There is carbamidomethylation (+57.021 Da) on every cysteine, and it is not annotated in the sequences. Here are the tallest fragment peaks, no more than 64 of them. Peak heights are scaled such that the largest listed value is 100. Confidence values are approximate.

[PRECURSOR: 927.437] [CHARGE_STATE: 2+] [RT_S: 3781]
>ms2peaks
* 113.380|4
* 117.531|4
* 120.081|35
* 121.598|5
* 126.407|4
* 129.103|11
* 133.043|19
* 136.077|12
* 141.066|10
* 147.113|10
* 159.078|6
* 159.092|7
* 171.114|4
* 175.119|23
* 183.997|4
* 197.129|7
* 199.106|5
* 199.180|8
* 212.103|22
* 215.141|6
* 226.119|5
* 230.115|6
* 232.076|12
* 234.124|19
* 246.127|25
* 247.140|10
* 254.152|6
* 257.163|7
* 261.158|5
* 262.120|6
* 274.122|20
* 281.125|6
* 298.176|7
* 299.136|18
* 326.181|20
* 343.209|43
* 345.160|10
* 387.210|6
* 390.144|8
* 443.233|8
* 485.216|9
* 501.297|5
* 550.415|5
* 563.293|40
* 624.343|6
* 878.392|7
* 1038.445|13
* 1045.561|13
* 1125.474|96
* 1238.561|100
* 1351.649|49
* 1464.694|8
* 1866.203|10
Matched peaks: {"133.04": "imm C(cam)", "136.08": "imm Y", "141.07": "b2-H2O", "159.08": "b2", "159.09": "imm W", "175.12": "y1", "212.10": "b3-H2O", "230.12": "b3", "232.08": "int. AC", "246.13": "int. CI-CO", "274.12": "int. CI", "326.18": "y3-NH3", "343.21": "y3", "345.16": "int. ACI", "390.14": "b4", "485.22": "b5-H2O", "563.29": "y5", "1038.45": "y8", "1125.47": "y9", "1238.56": "y10", "1351.65": "y11"}
Peptide candidates: {"GTACIILSCWEGYPAR": "99%"}
PTMs: only the fixed ones; Share of listed intensity explained: 68%; Measured neutral mass: 1852.859 Da; Order not shown by the fragments: G1-T2, C9-E11, G12-Y13, P14-A15

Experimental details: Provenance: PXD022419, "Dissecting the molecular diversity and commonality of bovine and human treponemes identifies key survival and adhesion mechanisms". Recorded for this sample: material: cell pellet. Proteolysis was carried out with trypsin. Instrument: Q Exactive.